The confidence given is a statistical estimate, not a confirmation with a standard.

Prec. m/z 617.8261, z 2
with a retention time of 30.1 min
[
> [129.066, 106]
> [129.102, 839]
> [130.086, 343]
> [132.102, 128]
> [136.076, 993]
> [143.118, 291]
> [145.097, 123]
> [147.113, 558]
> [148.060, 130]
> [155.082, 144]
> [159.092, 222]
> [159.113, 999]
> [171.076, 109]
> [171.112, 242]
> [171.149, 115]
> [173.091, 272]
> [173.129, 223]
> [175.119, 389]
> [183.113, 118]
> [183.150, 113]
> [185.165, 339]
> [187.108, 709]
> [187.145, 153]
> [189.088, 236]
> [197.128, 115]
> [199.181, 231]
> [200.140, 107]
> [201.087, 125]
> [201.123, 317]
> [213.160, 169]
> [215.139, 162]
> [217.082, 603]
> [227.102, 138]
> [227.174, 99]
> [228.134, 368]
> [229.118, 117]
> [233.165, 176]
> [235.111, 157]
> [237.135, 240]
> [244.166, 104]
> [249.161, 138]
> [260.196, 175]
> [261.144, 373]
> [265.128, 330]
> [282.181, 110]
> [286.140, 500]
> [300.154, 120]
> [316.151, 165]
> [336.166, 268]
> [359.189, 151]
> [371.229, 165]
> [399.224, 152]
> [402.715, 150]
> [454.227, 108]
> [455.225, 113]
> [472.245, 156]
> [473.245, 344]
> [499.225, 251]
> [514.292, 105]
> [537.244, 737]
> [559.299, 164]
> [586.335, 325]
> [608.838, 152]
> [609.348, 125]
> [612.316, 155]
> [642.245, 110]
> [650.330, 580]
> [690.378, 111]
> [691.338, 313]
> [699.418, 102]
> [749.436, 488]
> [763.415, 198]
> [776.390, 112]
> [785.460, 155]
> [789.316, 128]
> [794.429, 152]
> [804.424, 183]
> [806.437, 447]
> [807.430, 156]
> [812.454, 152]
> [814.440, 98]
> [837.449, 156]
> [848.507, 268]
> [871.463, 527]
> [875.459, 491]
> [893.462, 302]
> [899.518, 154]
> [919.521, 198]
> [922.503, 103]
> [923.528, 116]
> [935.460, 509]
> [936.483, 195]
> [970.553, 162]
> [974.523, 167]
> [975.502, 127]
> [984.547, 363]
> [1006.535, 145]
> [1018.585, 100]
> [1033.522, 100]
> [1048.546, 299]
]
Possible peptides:
- SVLGDILGSAM(+15.99)R | 0.99
Theoretical neutral mass: 1233.6387 Da
Intensity explained: 25%
Bonds covered: 6 of 11
From protein: Alpha-2-macroglobulin (A2M, Q7SIH1)
Species: Bos taurus
Identified fragments: 159.113 is a2+, 175.119 is y1+, 187.108 is b2+, 282.181 is b3-H2O+, 454.227 is b5-H2O+, 472.245 is b5+, 473.245 is y5-CH4SO+, 537.244 is y5+, 650.330 is y6+, 699.418 is y7-CH4SO+, 763.415 is y7+, 814.440 is y8-CH4SO+, 871.463 is y9-CH4SO+, 935.460 is y9+, 984.547 is y10-CH4SO+, 1048.546 is y10+

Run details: In terms of species, the sample is from Mus musculus. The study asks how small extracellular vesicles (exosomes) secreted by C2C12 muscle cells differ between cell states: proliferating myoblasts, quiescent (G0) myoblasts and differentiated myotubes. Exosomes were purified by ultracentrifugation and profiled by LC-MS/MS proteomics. Conditions of this sample: strain: C2C12A2 myoblast subclone; material: small extracellular vesicles (exosomes) from culture supernatant; extract: ultracentrifugation exosome pellet, SDS-PAGE in-gel trypsin digest. Proteolytic enzyme: trypsin. Instrument: Orbitrap Exploris 240, HCD.